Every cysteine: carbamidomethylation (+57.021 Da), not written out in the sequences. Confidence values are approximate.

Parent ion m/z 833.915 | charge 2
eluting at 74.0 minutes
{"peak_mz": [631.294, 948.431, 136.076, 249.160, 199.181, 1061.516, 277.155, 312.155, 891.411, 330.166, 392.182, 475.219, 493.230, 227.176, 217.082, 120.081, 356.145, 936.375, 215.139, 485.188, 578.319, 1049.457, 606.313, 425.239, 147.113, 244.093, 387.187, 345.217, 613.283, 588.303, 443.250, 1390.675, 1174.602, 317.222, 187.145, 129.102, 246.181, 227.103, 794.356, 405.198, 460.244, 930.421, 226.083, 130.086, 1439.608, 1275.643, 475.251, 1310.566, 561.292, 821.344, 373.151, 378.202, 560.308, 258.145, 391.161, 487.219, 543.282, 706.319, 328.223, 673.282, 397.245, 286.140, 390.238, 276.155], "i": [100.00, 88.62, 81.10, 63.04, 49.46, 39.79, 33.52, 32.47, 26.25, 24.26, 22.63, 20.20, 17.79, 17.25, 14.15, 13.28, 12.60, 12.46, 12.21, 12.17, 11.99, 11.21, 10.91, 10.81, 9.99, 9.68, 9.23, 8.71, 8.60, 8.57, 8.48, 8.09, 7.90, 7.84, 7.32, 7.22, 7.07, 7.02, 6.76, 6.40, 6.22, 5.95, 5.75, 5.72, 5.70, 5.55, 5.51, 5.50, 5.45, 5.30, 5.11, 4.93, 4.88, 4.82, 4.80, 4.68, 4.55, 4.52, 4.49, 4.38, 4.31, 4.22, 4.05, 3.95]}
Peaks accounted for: y(1) +K 147.113, y(2) +E 276.155, y(3) +E 405.198, y(5) +PE 631.294, y(6) +Y 794.356, y(7) +P 891.411, y(8) +G 948.431, y(9) +I 1061.516, y(10) +L 1174.602, y(11) +T 1275.643, y(12) +D 1390.675, b(2) +YL 277.155, b(3) +D 392.182, b(4) +T 493.230, b(5) +L 606.313, y(1)-H2O 129.102, y(1)-NH3 130.086, y(2)-H2O 258.145, y(3)-H2O 387.187, y(5)-H2O 613.283, y(8)-H2O 930.421, b(4)-H2O 475.219, b(5)-H2O 588.303, a(2) 249.160, a(5) 578.319, TL-CO internal 187.145, LI-CO internal 199.181, TL internal 215.139, DT internal 217.082, PE internal 227.103, LI internal 227.176, LDT-H2O internal 312.155, TLI internal 328.223, LDT internal 330.166, PEE internal 356.145, LDTL internal 443.250, PEEE internal 485.188, PYPE internal 487.219, Y immonium 136.076
Top hit: YLDTLIGPYPEEEK (near certain)
Formula: C77H115N15O26 | Calculated monoisotopic mass: 1665.8138 Da | Matched intensity: 83% | Cleavages seen: 11 of 13

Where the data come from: Proteolysis: trypsin. Note that the instrument was Q Exactive.